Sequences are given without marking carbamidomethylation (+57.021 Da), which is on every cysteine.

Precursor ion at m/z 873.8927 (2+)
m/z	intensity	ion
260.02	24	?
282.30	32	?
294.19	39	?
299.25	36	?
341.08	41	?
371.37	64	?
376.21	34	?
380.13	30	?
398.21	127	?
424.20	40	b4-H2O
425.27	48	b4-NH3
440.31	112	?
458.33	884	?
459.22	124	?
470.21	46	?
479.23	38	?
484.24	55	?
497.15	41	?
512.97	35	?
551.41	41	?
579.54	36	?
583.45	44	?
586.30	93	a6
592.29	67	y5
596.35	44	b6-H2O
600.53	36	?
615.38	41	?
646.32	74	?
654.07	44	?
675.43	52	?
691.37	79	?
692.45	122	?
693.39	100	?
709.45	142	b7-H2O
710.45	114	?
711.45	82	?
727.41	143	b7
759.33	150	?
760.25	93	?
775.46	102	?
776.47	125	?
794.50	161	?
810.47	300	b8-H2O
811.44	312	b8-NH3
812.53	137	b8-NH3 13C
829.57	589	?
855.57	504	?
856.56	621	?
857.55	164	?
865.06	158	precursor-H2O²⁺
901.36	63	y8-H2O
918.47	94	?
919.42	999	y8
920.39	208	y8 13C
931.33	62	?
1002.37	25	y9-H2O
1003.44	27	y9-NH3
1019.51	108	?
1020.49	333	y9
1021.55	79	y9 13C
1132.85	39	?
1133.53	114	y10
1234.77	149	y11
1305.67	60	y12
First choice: VNNNATLTPN[Deamidated]DSNDEK (likely); else VNNNATLTPNDSN[Deamidated]DEK (unlikely)
Measured neutral mass: 1745.771 Da

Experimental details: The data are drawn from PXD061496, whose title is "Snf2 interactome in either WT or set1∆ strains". Sample source (organism): Saccharomyces cerevisiae. Conditions of this sample: material: Snf2-GFP affinity purification; extract: GFP nanobody pull-down, in-gel trypsin digest. Digestion protease: trypsin. Which instrument? Orbitrap Fusion. Fragment masses are of low resolution, good to about 0.5 m/z.